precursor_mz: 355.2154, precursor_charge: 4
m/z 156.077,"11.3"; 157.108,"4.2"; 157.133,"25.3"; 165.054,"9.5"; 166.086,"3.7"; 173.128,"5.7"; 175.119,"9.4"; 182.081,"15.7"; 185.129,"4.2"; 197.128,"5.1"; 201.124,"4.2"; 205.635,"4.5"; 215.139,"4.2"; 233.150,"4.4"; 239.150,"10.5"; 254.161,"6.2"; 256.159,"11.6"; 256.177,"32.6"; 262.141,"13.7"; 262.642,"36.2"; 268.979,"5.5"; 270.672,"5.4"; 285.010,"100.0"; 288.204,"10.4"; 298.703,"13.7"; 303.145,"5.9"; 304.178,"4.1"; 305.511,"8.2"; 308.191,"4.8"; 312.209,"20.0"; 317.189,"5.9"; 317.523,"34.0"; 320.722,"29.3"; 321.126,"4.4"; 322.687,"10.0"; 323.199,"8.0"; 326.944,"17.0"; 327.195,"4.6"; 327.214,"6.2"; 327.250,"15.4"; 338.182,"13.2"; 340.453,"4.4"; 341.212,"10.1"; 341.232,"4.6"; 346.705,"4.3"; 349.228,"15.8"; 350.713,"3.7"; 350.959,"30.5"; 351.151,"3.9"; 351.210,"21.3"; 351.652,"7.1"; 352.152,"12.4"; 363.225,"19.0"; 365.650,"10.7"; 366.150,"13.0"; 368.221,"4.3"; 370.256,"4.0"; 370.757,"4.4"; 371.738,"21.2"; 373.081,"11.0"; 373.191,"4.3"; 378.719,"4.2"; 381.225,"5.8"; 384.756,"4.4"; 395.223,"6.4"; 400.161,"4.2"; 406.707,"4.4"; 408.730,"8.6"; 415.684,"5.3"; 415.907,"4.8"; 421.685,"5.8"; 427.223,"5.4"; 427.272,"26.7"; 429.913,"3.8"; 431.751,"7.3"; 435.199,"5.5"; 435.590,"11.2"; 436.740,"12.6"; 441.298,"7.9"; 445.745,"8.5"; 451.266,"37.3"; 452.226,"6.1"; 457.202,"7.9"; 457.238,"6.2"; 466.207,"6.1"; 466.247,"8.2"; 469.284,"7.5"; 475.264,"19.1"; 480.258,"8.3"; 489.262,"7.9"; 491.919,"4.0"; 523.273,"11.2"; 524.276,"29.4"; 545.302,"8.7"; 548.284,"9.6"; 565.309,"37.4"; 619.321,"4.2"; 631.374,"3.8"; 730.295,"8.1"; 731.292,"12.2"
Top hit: RPRTITKNYRL
Probability correct: 0.99
Chemical formula: C62H108N22O16 | Monoisotopic mass: 1416.8314 Da | Precursor error: +0.8 ppm | Share of listed intensity explained: 20% | Backbone bonds with an ion: 8 of 10 | Species: Homo sapiens | Precursor neutral mass: 1416.832 Da
Peak labels: 205.635 -> b3(2+), 254.161 -> b2, 256.159 -> b4(2+), 288.204 -> y2, 323.199 -> b8(3+), 350.713 -> p-H2O(4+), 350.959 -> p-NH3(4+), 351.210 -> p-NH3(4+) 13C, 363.225 -> b6(2+), 427.272 -> b7(2+), 451.266 -> y3, 548.284 -> y4-NH3, 565.309 -> y4, 631.374 -> y10(2+)

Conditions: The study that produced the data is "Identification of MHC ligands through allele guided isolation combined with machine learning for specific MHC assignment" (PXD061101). Organism(s): Homo sapiens. Sample details: strain: LP-1; material: cell line MHC class I immunopeptides; extract: 35% acetonitrile C18 elution. No digest: the peptides were measured without adding a protease. Instrument: Q Exactive, HCD.